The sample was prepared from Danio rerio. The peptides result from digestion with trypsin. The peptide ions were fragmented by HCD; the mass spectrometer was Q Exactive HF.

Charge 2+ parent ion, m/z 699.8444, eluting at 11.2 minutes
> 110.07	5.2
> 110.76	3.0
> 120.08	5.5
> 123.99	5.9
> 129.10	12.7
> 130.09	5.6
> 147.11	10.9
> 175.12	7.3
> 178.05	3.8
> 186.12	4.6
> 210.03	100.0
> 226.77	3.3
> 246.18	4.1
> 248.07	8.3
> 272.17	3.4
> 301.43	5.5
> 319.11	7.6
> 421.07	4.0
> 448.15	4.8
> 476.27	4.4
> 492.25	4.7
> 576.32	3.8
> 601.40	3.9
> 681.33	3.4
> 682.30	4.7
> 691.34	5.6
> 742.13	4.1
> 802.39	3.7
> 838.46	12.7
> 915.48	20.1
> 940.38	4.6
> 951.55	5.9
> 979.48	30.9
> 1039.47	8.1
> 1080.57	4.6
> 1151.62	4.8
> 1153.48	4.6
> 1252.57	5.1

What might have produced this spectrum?
SC[+57.0215]AELHQNVNVK
Posterior probability: 99%
Other contenders: none found

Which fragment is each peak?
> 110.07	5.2 Imm-H
> 110.76	3.0 unassigned
> 120.08	5.5 unassigned
> 123.99	5.9 unassigned
> 129.10	12.7 y_1-H2O
> 130.09	5.6 y_1-NH3
> 147.11	10.9 y_1
> 175.12	7.3 unassigned
> 178.05	3.8 unassigned
> 186.12	4.6 unassigned
> 210.03	100.0 unassigned
> 226.77	3.3 unassigned
> 246.18	4.1 y_2
> 248.07	8.3 b_2
> 272.17	3.4 unassigned
> 301.43	5.5 unassigned
> 319.11	7.6 b_3
> 421.07	4.0 unassigned
> 448.15	4.8 b_4
> 476.27	4.4 y_8²⁺
> 492.25	4.7 unassigned
> 576.32	3.8 y_10²⁺
> 601.40	3.9 unassigned
> 681.33	3.4 unassigned
> 682.30	4.7 unassigned
> 691.34	5.6 parent-NH3²⁺
> 742.13	4.1 unassigned
> 802.39	3.7 unassigned
> 838.46	12.7 y_7
> 915.48	20.1 unassigned
> 940.38	4.6 b_8
> 951.55	5.9 y_8
> 979.48	30.9 unassigned
> 1039.47	8.1 b_9
> 1080.57	4.6 y_9
> 1151.62	4.8 y_10
> 1153.48	4.6 b_10
> 1252.57	5.1 b_11

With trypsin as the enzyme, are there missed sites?
Zero missed sites.

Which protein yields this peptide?
Vacuolar protein sorting-associated protein 35 (vps35, Q6ZM34), residues 320 to 331.